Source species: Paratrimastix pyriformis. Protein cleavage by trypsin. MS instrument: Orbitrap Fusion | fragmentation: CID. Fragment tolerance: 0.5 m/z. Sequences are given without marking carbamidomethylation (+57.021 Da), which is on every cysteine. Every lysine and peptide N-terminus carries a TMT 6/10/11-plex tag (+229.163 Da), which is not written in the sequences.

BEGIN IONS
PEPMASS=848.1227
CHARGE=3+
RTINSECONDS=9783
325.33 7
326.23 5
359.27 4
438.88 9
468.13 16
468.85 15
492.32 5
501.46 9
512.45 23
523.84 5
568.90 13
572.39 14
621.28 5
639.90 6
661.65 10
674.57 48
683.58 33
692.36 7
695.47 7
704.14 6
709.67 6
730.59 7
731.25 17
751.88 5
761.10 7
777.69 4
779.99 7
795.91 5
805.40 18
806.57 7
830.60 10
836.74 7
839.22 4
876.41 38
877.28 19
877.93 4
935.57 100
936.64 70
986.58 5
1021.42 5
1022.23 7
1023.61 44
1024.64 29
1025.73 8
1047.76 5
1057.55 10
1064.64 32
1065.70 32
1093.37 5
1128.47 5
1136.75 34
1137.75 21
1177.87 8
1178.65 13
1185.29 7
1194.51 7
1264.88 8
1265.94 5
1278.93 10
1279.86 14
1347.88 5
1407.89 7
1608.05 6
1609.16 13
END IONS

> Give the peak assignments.
m/z 359.27: y3 +ALR
m/z 501.46: y5 +AA
m/z 572.39: y6 +A
m/z 935.57: y9 +PEH
m/z 1064.64: y10 +E
m/z 1177.87: y11 +L
m/z 1278.93: y12 +T
m/z 639.90: y12(2+)
m/z 704.14: y13(2+) +Q
m/z 492.32: b2 +FD
m/z 621.28: b3 +E
m/z 692.36: b4 +A
m/z 805.40: b5 +L
m/z 876.41: b6 +A
m/z 438.88: b6(2+)
m/z 1023.61: b7 +F
m/z 512.45: b7(2+)
m/z 1136.75: b8 +I
m/z 568.90: b8(2+)
m/z 1264.88: b9 +Q
m/z 683.58: b10(2+) +T
m/z 1608.05: b12 +LE
m/z 523.84: y10-H2O(2+)
m/z 674.57: b10-H2O(2+)
m/z 731.25: b11-H2O(2+)
m/z 806.57: b5 M+1
m/z 877.28: b6 M+1
m/z 936.64: y9 M+1
m/z 1024.64: b7 M+1
m/z 1137.75: b8 M+1
m/z 1265.94: b9 M+1

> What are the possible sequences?
FDEALAFIQTLEPEHAAAALR [0.99]

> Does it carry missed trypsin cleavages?
None were missed.

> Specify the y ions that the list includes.
y3, y5, y6, y9, y10, y11, y12 and y13.

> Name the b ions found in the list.
b2, b3, b4, b5, b6, b7, b8, b9, b10 and b12.